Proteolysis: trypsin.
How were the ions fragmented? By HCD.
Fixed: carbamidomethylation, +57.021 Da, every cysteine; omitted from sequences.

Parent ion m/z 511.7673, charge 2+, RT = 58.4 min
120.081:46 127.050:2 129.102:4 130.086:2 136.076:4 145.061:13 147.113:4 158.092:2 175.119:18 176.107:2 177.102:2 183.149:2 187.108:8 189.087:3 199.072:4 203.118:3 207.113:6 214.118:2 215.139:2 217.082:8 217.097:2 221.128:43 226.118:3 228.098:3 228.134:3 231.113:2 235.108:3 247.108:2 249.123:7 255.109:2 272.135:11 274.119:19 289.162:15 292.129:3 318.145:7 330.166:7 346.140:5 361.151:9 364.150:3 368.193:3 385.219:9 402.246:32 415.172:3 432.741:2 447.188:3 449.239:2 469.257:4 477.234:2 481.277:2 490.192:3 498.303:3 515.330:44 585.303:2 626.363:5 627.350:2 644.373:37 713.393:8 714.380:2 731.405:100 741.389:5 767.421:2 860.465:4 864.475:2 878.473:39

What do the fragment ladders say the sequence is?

Precursor m/z 511.7673 at 2+ works out to 1021.520 Da neutral mass.

y-ion ladder, read starting at the C-terminus, from H2O plus a proton (19.018):
y1 175.119: +156.101 = R
y2 289.162: +114.043 = N
y3 402.246: +113.084 = L/I
y4 515.330: +113.084 = L/I
y5 644.373: +129.043 = E
y6 731.405: +87.032 = S
y7 878.473: +147.068 = F
Going from the last y ion to the whole peptide (MH+): 144.05 = a gap (could be G + S, in either order)

Start at 1.007 (a proton) and follow the b series from the N-terminus:
b 145.061: +144.054 = a gap (could be G + S, in either order)
b 292.129: +147.068 = F

Combined: [gap 144.054]FSELLNR. These steps give only the mass of each gap. L is written for L/I.

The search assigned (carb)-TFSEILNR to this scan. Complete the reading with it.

- (carb)-T: calculated 144.053, observed 144.054
Total: 1021.519 Da calculated, 1021.520 Da from the precursor.

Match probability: 99%
Fragment assignments: 120.081 is F immonium; 145.061 is b1; 158.092 is y1-NH3; 175.119 is y1; 189.087 is internal-SE-CO; 199.072 is internal-SE-H2O; 207.113 is internal-FS-CO; 217.082 is internal-SE; 217.097 is internal-FS-H2O; 228.134 is internal-LN; 235.108 is internal-FS; 272.135 is y2-NH3; 274.119 is b2-H2O; 289.162 is y2; 292.129 is b2; 330.166 is internal-SEI; 346.140 is internal-FSE-H2O; 361.151 is b3-H2O; 364.150 is internal-FSE; 385.219 is y3-NH3; 402.246 is y3; 477.234 is internal-FSEI; 490.192 is b4-H2O; 498.303 is y4-NH3; 515.330 is y4; 626.363 is y5-H2O; 627.350 is y5-NH3; 644.373 is y5; 713.393 is y6-H2O; 714.380 is y6-NH3; 731.405 is y6; 860.465 is y7-H2O; 878.473 is y7